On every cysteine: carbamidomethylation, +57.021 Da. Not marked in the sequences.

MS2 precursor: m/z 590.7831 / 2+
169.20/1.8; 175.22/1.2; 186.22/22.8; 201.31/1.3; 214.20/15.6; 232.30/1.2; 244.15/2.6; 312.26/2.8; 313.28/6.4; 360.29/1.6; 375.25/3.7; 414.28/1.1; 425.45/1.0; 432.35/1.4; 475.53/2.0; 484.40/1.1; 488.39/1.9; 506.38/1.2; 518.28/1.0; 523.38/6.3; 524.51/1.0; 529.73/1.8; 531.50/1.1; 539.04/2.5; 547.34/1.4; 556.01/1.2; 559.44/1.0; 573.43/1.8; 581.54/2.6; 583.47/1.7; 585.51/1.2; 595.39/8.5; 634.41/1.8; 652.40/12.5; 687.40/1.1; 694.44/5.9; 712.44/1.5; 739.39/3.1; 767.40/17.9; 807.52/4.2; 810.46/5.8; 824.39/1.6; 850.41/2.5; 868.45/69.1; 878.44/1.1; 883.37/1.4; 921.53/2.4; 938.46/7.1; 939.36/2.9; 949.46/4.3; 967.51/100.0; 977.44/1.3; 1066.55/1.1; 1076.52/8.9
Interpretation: NVVTDEYQGR, almost certain, 99%
Modifications: none; Calculated monoisotopic mass: 1179.5520 Da; Intensity explained: 73%; Cleavages seen: 6 of 9; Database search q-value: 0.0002; Order not shown by the fragments: N1-V2, Y7-Q8, G9-R10
What each peak is: y4 (523.38); y5 (652.40); y6 (767.40); y7 (868.45); y8 (967.51); b2 (214.20); b3 (313.28); b8 (949.46); y6-H2O++ (375.25); y7-H2O (850.41); a2 (186.22); a8 (921.53); y4 M+1 (524.51)

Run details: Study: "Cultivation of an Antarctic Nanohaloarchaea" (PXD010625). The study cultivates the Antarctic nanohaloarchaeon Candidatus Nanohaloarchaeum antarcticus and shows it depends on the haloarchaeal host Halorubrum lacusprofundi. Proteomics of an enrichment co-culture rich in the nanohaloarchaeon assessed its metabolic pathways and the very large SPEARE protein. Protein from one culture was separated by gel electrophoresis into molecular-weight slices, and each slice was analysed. Recorded for this sample: run type: fraction series; organism: Candidatus Nanohaloarchaeum antarcticus with Halorubrum lacusprofundi (enrichment co-culture); material: cells (whole cell protein extract); extract: SDS-PAGE gel slice, in-gel trypsin digest; fraction: gel slice below 52 kDa. The protease used was trypsin. Instrument: Orbitrap Fusion Lumos. Fragment m/z values are accurate only to about 0.5.